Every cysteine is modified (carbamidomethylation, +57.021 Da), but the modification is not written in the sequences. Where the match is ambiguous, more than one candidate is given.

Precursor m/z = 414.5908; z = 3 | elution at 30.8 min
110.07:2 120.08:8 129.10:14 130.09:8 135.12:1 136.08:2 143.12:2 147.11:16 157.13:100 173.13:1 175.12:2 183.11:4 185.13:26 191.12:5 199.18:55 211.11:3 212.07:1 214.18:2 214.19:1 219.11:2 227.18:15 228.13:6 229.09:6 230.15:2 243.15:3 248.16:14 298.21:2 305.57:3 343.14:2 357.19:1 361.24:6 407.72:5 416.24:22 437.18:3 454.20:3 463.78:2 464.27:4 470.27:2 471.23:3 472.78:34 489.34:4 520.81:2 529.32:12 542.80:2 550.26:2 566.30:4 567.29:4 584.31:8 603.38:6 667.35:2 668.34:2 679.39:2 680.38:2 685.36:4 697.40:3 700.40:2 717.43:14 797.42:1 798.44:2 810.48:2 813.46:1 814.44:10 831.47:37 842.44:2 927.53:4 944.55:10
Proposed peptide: ALILNNNKLTK
How sure: 99%
Elemental formula: C55H100N16O16
Precursor mass error: +0.2 ppm
Matched intensity: 84%
Bonds covered: 9 of 10
Protein's organism: Mus musculus
Termini: one end was not made by the enzyme
Order taken from the database: A1-L2
Peaks accounted for:
| m/z | ion |
|---|---|
| 157.13 | a2+ |
| 199.18 | internal LI-CO |
| 831.47 | y7+ |
| 472.78 | y8++ |
| 185.13 | b2+ |
| 416.24 | y7++ |
| 147.11 | y1+ |
| 227.18 | internal LI |
| 248.16 | y2+ |
| 717.43 | y6+ |
| 129.10 | y1-H2O+ |
| 529.32 | y9++ |
| 814.44 | y7-NH3+ |
| 944.55 | y8+ |
| 130.09 | y1-NH3+ |
| 229.09 | internal NN |
| 361.24 | y3+ |
| 228.13 | internal LN |
| 603.38 | y5+ |
| 407.72 | y7-NH3++ |
| 464.27 | y8-NH3++ |
| 927.53 | y8-NH3+ |
| 489.34 | y4+ |
| 471.23 | internal NNNK |
| 243.15 | internal NK |
| 700.40 | y6-NH3+ |
| 298.21 | b3+ |
| 230.15 | y2-H2O+ |
| 463.78 | y8-H2O++ |
| 470.27 | internal NNKL |
| 520.81 | y9-NH3++ |
| 343.14 | internal NNN |
| 357.19 | internal NNK |
| 813.46 | y7-H2O+ |

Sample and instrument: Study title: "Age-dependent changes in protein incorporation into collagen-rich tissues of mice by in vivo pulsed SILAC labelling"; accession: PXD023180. Sample source (organism): Mus musculus. Sample details: treatment: pulsed SILAC heavy lysine diet. Digestion enzyme: trypsin. Fragmentation type: HCD.